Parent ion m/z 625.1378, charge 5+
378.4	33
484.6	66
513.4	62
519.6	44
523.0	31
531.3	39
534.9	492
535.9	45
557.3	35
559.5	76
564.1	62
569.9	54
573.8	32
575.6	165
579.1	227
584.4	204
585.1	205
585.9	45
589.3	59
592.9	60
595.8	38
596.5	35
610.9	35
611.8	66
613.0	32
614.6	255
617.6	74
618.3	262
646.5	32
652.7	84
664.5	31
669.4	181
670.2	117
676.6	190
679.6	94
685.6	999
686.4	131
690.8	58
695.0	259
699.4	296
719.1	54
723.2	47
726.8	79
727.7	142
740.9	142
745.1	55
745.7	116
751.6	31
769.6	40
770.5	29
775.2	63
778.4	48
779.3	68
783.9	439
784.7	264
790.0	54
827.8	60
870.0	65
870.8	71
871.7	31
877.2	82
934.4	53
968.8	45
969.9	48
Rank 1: GSALGKQLN(deam)LKLLDNWDSVTSTFSKLRE
Confidence in the match: uncertain
Could also be: GSALGKQ(deam)LNLKLLDNWDSVTSTFSKLRE (outside chance)
The site of the modification is ambiguous.
Source protein: Apolipoprotein A-I (APOA1, P02647)
Labelled peaks, taking the likeliest candidate: 534.9 y9²⁺ | 584.4 y10²⁺ | 585.1 b16³⁺ | 652.7 b18³⁺ | 669.4 b13²⁺ | 685.6 b19³⁺ or y12²⁺ | 779.3 y6 | 783.9 b15²⁺ | 877.2 b16²⁺

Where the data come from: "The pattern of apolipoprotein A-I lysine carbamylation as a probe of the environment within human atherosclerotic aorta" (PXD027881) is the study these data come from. The origin of the sample is Homo sapiens. Enzymatic digestion was performed using Glu-C. Fragment spectra were generated by CID and measured on Orbitrap Fusion Lumos. Fragments were measured at unit resolution, so match them within 0.5 m/z.